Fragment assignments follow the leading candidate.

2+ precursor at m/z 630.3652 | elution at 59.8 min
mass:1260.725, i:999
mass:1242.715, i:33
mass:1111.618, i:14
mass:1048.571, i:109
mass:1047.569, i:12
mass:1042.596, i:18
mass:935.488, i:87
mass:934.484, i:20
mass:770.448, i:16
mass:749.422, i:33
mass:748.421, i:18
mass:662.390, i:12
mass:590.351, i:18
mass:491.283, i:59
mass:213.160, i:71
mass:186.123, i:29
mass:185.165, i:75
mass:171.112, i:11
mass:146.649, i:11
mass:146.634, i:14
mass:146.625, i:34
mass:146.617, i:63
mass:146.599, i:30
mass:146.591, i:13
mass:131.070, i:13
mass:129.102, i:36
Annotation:
185.165  a2
213.160  b2
491.283  y5
934.484  y10
748.421  y8
590.351  y6
1047.569  y11
Possible identities:
1. VLLGESAVGKSSL (90%)
Mods: none
Formula: C55H98N14O19
Calculated mass: 1258.7133 Da
Mass error: +2.0 ppm
Bond coverage: 5 of 12
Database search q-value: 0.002
Residues whose order the peaks leave open: V1-L2, G4-E5, S6-A7, G9-L13

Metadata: Sample: Homo sapiens. The analysis was done without digesting the sample with a protease. Acquisition instrument: Orbitrap Fusion.